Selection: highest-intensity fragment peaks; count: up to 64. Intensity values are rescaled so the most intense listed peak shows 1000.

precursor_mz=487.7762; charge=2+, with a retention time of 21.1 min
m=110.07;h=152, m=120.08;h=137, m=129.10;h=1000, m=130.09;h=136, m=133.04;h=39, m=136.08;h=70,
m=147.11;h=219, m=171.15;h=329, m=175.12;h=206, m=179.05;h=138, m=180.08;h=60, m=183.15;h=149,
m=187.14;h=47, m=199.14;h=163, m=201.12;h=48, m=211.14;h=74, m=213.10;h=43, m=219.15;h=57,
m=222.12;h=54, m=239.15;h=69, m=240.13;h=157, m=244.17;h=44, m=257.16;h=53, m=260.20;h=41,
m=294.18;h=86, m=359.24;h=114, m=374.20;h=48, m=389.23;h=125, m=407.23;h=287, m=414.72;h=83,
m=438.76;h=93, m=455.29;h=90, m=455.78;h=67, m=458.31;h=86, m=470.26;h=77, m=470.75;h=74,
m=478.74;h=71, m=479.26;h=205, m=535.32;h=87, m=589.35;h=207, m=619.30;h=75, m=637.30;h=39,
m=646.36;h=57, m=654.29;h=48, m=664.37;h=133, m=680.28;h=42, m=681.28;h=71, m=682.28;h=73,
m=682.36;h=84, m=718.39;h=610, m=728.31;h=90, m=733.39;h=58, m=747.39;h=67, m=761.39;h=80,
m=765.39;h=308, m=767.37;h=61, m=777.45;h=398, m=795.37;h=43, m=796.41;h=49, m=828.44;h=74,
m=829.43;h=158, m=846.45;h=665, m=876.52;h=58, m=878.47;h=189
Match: KQEMVALR
Conf.: 0.99
Chemical formula: C41H75N13O12S
Intensity explained: 30%
Backbone bonds with an ion: 6 of 7
Order not shown by the fragments: A6-L7
Peak labels:
m=110.07;h=152 [unassigned], m=120.08;h=137 [unassigned], m=129.10;h=1000 [unassigned], m=130.09;h=136 [unassigned], m=133.04;h=39 [unassigned], m=136.08;h=70 [unassigned],
m=147.11;h=219 [unassigned], m=171.15;h=329 [unassigned], m=175.12;h=206 [y1+], m=179.05;h=138 [unassigned], m=180.08;h=60 [unassigned], m=183.15;h=149 [unassigned],
m=187.14;h=47 [unassigned], m=199.14;h=163 [unassigned], m=201.12;h=48 [unassigned], m=211.14;h=74 [unassigned], m=213.10;h=43 [unassigned], m=219.15;h=57 [unassigned],
m=222.12;h=54 [unassigned], m=239.15;h=69 [b2-H2O+], m=240.13;h=157 [b2-NH3+], m=244.17;h=44 [unassigned], m=257.16;h=53 [b2+], m=260.20;h=41 [unassigned],
m=294.18;h=86 [unassigned], m=359.24;h=114 [y3+], m=374.20;h=48 [unassigned], m=389.23;h=125 [unassigned], m=407.23;h=287 [unassigned], m=414.72;h=83 [y7-H2O++],
m=438.76;h=93 [unassigned], m=455.29;h=90 [unassigned], m=455.78;h=67 [unassigned], m=458.31;h=86 [y4+], m=470.26;h=77 [unassigned], m=470.75;h=74 [unassigned],
m=478.74;h=71 [unassigned], m=479.26;h=205 [precursor-NH3++], m=535.32;h=87 [unassigned], m=589.35;h=207 [y5+], m=619.30;h=75 [unassigned], m=637.30;h=39 [unassigned],
m=646.36;h=57 [unassigned], m=654.29;h=48 [unassigned], m=664.37;h=133 [unassigned], m=680.28;h=42 [unassigned], m=681.28;h=71 [unassigned], m=682.28;h=73 [unassigned],
m=682.36;h=84 [unassigned], m=718.39;h=610 [y6+], m=728.31;h=90 [unassigned], m=733.39;h=58 [unassigned], m=747.39;h=67 [unassigned], m=761.39;h=80 [unassigned],
m=765.39;h=308 [unassigned], m=767.37;h=61 [unassigned], m=777.45;h=398 [unassigned], m=795.37;h=43 [unassigned], m=796.41;h=49 [unassigned], m=828.44;h=74 [y7-H2O+],
m=829.43;h=158 [y7-NH3+], m=846.45;h=665 [y7+], m=876.52;h=58 [unassigned], m=878.47;h=189 [unassigned]

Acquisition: The sample: run type: standard. Fragmentation mode: HCD. Material: synthetic peptides.